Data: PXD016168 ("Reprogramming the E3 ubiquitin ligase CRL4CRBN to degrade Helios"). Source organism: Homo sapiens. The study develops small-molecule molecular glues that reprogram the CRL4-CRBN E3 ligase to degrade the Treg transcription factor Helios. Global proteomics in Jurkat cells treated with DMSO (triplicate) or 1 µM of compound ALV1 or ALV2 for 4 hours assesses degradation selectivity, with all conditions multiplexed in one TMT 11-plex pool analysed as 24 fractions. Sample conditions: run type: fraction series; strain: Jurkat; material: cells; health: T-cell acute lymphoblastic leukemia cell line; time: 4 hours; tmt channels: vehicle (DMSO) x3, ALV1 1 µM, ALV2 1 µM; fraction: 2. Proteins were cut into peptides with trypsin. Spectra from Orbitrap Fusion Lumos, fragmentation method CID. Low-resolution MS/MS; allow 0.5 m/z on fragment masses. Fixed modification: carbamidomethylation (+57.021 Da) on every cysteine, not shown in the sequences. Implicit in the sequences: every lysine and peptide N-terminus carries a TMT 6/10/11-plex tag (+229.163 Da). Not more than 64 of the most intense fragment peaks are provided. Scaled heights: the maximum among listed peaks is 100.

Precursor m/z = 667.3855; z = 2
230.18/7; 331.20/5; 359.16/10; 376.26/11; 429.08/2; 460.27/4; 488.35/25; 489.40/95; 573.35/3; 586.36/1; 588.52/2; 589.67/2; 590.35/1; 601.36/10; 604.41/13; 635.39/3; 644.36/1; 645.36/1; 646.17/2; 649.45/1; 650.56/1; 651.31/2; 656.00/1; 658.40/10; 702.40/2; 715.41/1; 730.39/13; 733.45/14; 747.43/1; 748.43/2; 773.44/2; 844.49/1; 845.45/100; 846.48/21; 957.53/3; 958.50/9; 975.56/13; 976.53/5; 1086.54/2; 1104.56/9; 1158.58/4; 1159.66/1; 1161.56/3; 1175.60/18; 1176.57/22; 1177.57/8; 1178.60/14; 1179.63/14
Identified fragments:
a1: 331.20
b1: 359.16
y1: 376.26
a2: 460.27
b2: 488.35
y2: 489.40
a3: 573.35
b3: 601.36
y3: 604.41
precursor-H2O++: 658.40
b4: 730.39
y4: 733.45
b5: 845.45
y5: 846.48
y6-H2O: 957.53
b6: 958.50
y6: 975.56
y6 isotope: 976.53
Candidate sequences: {"EELEDLK": "toss-up", "EELEDIK": "long shot", "EEIEDLK": "long shot"}
I/L variants: identical fragment masses.